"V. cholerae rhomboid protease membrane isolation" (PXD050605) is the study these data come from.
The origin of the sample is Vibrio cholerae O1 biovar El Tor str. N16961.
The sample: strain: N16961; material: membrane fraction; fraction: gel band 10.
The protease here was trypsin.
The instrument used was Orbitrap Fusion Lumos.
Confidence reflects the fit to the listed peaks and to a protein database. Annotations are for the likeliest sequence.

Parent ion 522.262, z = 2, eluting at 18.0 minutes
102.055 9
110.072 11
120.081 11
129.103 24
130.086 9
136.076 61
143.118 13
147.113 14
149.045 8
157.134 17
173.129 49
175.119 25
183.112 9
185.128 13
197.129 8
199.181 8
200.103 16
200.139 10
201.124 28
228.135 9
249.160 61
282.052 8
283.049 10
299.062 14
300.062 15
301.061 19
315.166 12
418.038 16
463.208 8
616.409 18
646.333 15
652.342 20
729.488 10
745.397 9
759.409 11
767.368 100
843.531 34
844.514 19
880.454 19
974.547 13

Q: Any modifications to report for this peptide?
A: The answer is no.

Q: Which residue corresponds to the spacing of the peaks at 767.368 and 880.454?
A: The distance between the peaks is 113.086, which fits the residue mass of leucine or isoleucine (L/I), 113.084.

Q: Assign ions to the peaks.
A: 175.119 (y1), 652.342 (y5), 767.368 (y6), 880.454 (y7), 249.160 (a2), 136.076 (imm Y)

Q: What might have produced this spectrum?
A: YIDNYLSR - confident

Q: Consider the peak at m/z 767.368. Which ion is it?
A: The peak at m/z 767.368 is the ion y6, which here means the last 6 residues (DNYLSR), charge 1+.

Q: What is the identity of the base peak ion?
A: That's y6 at m/z 767.368, in other words the last 6 residues (DNYLSR), charge 1+.

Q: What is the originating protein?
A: Membrane-bound lytic murein transglycosylase C (VC_0450, Q9KUR5), residues 105 to 112.